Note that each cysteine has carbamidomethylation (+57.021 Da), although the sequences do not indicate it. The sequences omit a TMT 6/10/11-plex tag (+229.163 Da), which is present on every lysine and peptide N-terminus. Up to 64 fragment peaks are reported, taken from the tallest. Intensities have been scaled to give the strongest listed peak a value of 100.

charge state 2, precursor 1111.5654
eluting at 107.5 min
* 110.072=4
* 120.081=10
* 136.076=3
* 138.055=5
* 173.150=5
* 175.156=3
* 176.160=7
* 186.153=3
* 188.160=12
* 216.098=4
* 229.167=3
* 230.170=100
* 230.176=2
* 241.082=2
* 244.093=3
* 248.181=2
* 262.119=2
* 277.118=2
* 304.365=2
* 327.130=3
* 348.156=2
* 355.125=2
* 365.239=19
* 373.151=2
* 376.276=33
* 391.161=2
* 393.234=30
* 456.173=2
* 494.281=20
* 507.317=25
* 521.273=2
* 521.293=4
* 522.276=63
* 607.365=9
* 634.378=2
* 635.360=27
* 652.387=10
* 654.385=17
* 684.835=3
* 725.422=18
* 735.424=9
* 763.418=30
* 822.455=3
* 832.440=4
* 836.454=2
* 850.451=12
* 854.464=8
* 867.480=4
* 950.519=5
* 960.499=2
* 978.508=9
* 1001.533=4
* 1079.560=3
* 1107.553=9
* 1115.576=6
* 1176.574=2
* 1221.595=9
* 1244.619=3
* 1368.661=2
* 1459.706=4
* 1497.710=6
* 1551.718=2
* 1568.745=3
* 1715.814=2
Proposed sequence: YQ(+0.98)LQSQENFEAFMK [confident, 98%]
Modifications: deamidation on Q2
Molecular formula: C95[13C]8H154N20[15N]2O30S
Calculated monoisotopic mass: 2221.1131 Da
Bond coverage: 13 of 13
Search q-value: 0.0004
Organism: Homo sapiens
Observed mass: 2221.116 Da
Stretches of unproven order: none
Peak labels:
mz,ion
230.170,tag ion
522.276,b2
376.276,y1
763.418,b4
393.234,b1
635.360,b3
507.317,y2
494.281,a2
365.239,a1
725.422,y4
654.385,y3
850.451,b5
120.081,F immonium
607.365,a3
1221.595,b8
735.424,a4
1107.553,b7
978.508,b6
854.464,y5
1497.710,b10
1115.576,y7
950.519,a6
832.440,b5-H2O
1001.533,y6
1459.706,y10
216.098,int. QS
1244.619,y8
136.076,Y immonium
822.455,a5
244.093,int. EN
1568.745,b11
1079.560,a7
836.454,y5-H2O
1368.661,b9
277.118,int. FE
373.151,int. ENF-H2O
262.119,int. NF
1551.718,b11-NH3
391.161,int. ENF
960.499,b6-H2O
348.156,int. FEA
1715.814,b12

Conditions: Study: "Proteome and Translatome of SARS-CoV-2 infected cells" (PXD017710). Sample from Homo sapiens. The sample: run type: fraction series; material: cells; fraction: 4. Proteolysis: trypsin. Tandem mass spectra were obtained on Q Exactive HF by means of HCD fragmentation.